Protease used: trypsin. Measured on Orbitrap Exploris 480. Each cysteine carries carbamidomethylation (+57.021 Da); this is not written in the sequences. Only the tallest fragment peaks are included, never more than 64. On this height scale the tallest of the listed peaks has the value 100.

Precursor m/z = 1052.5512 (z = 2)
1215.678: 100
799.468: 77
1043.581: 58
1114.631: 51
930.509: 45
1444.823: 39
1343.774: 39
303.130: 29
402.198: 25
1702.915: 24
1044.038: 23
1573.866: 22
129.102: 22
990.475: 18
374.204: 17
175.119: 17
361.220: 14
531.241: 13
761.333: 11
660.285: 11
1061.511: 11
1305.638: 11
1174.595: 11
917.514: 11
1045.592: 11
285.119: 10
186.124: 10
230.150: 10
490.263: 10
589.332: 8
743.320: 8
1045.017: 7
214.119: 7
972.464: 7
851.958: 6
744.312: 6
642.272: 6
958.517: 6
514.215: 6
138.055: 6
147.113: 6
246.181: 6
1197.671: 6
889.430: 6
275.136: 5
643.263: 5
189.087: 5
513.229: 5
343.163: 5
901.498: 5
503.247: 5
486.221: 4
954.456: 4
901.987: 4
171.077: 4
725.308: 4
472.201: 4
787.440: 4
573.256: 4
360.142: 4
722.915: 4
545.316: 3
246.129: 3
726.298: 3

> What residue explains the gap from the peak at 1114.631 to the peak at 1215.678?
The difference is 101.047, which corresponds to threonine (T), residue mass 101.048.

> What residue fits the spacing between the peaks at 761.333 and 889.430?
Gap 128.097: lysine (K), residue mass 128.095.

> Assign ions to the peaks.
  171.077 b2-H2O
  175.119 y1
  186.124 internal NV-CO
  189.087 b2
  214.119 internal NV
  230.150 internal TK
  275.136 a3
  285.119 b3-H2O
  303.130 b3
  343.163 internal NVE
  360.142 internal EET
  361.220 y3
  374.204 a4
  402.198 b4
  472.201 internal NVEE
  490.263 y4
  503.247 a5
  513.229 b5-H2O
  514.215 b5-NH3
  531.241 b5
  589.332 y5
  642.272 b6-H2O
  643.263 b6-NH3
  660.285 b6
  722.915 y13++
  743.320 b7-H2O
  744.312 b7-NH3
  761.333 b7
  787.440 y14++
  799.468 y7
  851.958 y15++
  889.430 b8
  901.498 y16++
  930.509 y8
  958.517 y17++
  972.464 b9-H2O
  990.475 b9
  1044.038 p-NH3++
  1061.511 b10
  1114.631 y10
  1174.595 b11
  1197.671 y11-H2O
  1215.678 y11
  1305.638 b12
  1343.774 y12
  1444.823 y13
  1573.866 y14
  1702.915 y15

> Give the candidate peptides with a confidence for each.
STNVEETKTALMPIVESVR
Certainty: secure, 99%

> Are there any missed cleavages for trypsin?
1 missed, following K8.

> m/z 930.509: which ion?
The ion y8 accounts for m/z 930.509: the last 8 residues (MPIVESVR), charge 1+.